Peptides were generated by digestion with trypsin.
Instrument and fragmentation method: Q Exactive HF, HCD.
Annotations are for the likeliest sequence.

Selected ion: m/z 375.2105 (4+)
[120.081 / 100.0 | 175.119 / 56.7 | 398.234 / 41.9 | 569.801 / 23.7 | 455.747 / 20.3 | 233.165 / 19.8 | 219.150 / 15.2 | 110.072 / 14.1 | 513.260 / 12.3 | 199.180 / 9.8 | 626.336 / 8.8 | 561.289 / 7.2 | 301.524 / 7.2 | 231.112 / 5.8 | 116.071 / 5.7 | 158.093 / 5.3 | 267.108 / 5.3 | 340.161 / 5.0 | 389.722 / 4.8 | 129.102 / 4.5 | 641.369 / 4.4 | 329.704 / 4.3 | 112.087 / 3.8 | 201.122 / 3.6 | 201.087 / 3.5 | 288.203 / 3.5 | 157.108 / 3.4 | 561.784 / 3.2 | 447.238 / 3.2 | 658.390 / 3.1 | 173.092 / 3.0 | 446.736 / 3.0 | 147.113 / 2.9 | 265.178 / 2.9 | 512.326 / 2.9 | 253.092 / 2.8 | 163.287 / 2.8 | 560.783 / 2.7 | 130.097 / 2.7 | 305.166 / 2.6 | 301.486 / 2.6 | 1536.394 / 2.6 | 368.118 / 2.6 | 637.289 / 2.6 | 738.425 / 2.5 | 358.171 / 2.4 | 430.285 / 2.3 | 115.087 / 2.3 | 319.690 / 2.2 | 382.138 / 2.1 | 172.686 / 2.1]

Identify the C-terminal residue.
R, arginine.

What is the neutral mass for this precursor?
In daltons, 1496.813, from (m/z − 1.00728) × 4.

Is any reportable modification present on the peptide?
Nope.

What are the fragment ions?
110.072	Imm-H
112.087	Imm-R-NH3
120.081	Imm-F
157.108	y1-H2O
158.093	y1-NH3
175.119	y1
219.150	a2
253.092	internal DH
265.178	y4^2
267.108	internal HE
329.704	y5^2
368.118	internal DDH
382.138	internal DHE
389.722	y6-NH3^2
398.234	y6^2
430.285	y3
446.736	y7-H2O^2
447.238	y7-NH3^2
455.747	y7^2
512.326	y4-NH3
513.260	y8^2
561.289	y9-NH3^2
569.801	y9^2
626.336	y10^2
641.369	y5-NH3
658.390	y5

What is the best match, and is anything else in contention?
VFLLDDHEVVRR
Confidence: 0.99

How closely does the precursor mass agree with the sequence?
Since the calculated m/z is 375.2098, the error works out to +2.0 ppm.

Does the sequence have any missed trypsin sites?
1 left uncut: after R11.